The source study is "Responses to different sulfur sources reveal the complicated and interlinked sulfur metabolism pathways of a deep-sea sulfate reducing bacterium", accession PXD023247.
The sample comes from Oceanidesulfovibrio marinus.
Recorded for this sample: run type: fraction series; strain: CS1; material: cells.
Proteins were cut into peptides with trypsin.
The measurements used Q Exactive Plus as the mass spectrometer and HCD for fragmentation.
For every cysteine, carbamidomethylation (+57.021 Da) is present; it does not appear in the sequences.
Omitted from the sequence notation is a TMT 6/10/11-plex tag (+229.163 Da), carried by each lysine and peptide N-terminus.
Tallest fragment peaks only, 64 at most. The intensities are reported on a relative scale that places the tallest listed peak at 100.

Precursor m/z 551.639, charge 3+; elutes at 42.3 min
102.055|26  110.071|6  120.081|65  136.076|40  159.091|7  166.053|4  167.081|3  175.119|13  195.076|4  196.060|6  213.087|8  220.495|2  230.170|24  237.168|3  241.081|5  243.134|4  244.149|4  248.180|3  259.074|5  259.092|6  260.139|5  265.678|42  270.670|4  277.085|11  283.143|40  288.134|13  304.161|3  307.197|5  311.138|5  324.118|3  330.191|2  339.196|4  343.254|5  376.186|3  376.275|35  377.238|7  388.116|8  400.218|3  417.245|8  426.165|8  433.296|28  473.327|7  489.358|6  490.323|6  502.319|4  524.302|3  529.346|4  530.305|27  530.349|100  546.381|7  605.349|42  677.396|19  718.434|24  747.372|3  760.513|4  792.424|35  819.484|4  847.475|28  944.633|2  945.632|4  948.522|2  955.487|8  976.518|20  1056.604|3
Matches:
- FIDLEEM(ox)PGK (99%)
Modified residues: oxidation on M7 | Calculated monoisotopic mass: 1651.8897 Da | Share of listed intensity explained: 62% | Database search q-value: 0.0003
Explained peaks:
102.055|26 [Imm-E]  110.071|6 [unassigned]  120.081|65 [Imm-F]  136.076|40 [unassigned]  159.091|7 [unassigned]  166.053|4 [unassigned]  167.081|3 [unassigned]  175.119|13 [unassigned]  195.076|4 [unassigned]  196.060|6 [unassigned]  213.087|8 [unassigned]  220.495|2 [unassigned]  230.170|24 [intact tag]  237.168|3 [unassigned]  241.081|5 [internal-EE-H2O]  243.134|4 [internal-LE]  244.149|4 [unassigned]  248.180|3 [unassigned]  259.074|5 [internal-EM(ox)-H2O]  259.092|6 [internal-EE]  260.139|5 [unassigned]  265.678|42 [y3++]  270.670|4 [unassigned]  277.085|11 [internal-EM(ox)]  283.143|40 [unassigned]  288.134|13 [unassigned]  304.161|3 [unassigned]  307.197|5 [y4-CH4SO++]  311.138|5 [unassigned]  324.118|3 [unassigned]  330.191|2 [unassigned]  339.196|4 [y4++]  343.254|5 [unassigned]  376.186|3 [unassigned]  376.275|35 [y1]  377.238|7 [b1]  388.116|8 [unassigned]  400.218|3 [unassigned]  417.245|8 [unassigned]  426.165|8 [unassigned]  433.296|28 [y2]  473.327|7 [unassigned]  489.358|6 [unassigned]  490.323|6 [b2]  502.319|4 [unassigned]  524.302|3 [unassigned]  529.346|4 [unassigned]  530.305|27 [prec-CH4SO+++]  530.349|100 [y3]  546.381|7 [unassigned]  605.349|42 [b3]  677.396|19 [unassigned]  718.434|24 [b4]  747.372|3 [unassigned]  760.513|4 [unassigned]  792.424|35 [unassigned]  819.484|4 [a5]  847.475|28 [b5]  944.633|2 [unassigned]  945.632|4 [unassigned]  948.522|2 [a6]  955.487|8 [unassigned]  976.518|20 [b6]  1056.604|3 [unassigned]